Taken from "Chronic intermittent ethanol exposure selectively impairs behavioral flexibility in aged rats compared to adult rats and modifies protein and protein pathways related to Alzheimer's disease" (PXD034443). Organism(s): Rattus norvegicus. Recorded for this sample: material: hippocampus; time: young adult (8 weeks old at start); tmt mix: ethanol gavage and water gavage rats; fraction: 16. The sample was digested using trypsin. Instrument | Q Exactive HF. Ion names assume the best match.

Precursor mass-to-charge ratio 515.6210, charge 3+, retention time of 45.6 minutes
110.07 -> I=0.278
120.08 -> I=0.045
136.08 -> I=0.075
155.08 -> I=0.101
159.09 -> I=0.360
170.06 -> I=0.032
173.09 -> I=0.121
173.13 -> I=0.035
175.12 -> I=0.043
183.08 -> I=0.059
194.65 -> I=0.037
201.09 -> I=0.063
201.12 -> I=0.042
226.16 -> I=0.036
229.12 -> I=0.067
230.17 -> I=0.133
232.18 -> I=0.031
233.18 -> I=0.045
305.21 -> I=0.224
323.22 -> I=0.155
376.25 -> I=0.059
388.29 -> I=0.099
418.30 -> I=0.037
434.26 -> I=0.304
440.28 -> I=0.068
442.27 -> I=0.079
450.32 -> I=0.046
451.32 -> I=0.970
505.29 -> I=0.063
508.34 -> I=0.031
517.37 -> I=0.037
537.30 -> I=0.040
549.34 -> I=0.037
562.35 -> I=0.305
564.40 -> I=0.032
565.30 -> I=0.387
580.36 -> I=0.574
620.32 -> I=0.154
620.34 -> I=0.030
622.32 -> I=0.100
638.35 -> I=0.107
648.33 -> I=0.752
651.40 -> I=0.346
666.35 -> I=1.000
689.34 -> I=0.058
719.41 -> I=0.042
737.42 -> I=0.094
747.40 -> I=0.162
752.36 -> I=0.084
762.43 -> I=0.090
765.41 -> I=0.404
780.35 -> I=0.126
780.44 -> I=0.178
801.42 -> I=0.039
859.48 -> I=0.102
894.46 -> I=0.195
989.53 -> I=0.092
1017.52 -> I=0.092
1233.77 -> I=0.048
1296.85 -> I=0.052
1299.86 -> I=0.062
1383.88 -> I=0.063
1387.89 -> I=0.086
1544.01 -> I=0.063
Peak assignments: 666.35 = b3, 451.32 = y1, 648.33 = b3-H2O, 580.36 = y2, 765.41 = b4, 565.30 = b2, 651.40 = y3, 562.35 = y2-H2O, 434.26 = b1, 305.21 = whole tag, 894.46 = b5, 780.44 = y4, 747.40 = b4-H2O, 173.09 = int(EA-CO), 638.35 = a3, 737.42 = a4, 762.43 = y4-H2O, 229.12 = int(VE), 201.09 = int(EA), 183.08 = int(EA-H2O), 201.12 = int(TV), 537.30 = a2, 226.16 = y1++, 173.13 = int(TV-CO)
Top candidate: [+304.2071]-EMTVEAEK[+304.2071] (very strong)
Mods: a TMTpro tag on the N-terminus and a TMTpro tag on K8 | Calculated mass: 1543.8413 Da | Bonds covered: 7 of 7 | Source protein: Ankyrin repeat and IBR domain-containing protein 1 (Ankib1, D4A731) | Residues: 581-588 | Residues whose order the peaks leave open: none